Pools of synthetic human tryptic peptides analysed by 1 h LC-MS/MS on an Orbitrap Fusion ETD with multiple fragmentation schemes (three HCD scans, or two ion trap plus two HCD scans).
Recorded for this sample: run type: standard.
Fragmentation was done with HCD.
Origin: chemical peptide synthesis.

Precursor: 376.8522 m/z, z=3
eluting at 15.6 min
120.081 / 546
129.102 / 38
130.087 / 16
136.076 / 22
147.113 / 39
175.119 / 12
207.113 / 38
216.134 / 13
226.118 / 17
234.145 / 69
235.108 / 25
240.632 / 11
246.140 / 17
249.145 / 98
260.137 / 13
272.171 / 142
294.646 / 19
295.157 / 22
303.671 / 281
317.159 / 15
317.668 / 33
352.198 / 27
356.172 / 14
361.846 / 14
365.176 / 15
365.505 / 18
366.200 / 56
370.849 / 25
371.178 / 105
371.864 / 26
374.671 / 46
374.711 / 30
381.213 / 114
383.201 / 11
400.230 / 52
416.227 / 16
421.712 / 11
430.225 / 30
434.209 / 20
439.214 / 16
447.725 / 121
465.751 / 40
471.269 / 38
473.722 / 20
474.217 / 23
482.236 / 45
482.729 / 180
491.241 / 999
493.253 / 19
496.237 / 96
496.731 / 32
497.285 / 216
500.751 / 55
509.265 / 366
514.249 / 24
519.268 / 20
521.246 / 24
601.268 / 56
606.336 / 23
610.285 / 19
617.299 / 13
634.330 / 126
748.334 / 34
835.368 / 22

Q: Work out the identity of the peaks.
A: {"491.241": "y8^2", "120.081": "Imm-F", "482.729": "y8-NH3^2", "447.725": "y7^2", "381.213": "y3", "371.178": "p-NH3^3", "496.237": "y4", "234.145": "y2", "374.671": "b6^2", "482.236": "y8-H2O^2", "147.113": "y1", "129.102": "y1-H2O", "207.113": "a2", "748.334": "b6", "370.849": "p-H2O^3", "235.108": "b2", "519.268": "b4", "610.285": "y5", "130.087": "y1-NH3", "439.214": "y7-NH3^2", "317.159": "b5^2", "216.134": "y2-H2O", "260.137": "b4^2"}

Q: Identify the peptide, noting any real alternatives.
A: FSRQNDFSK [high]

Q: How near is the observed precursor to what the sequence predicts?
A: Calculated m/z 376.8526 implies an error of -1.1 ppm.

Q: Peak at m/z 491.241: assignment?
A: m/z 491.241, ion y8^2, the last 8 residues (SRQNDFSK), charge 2+.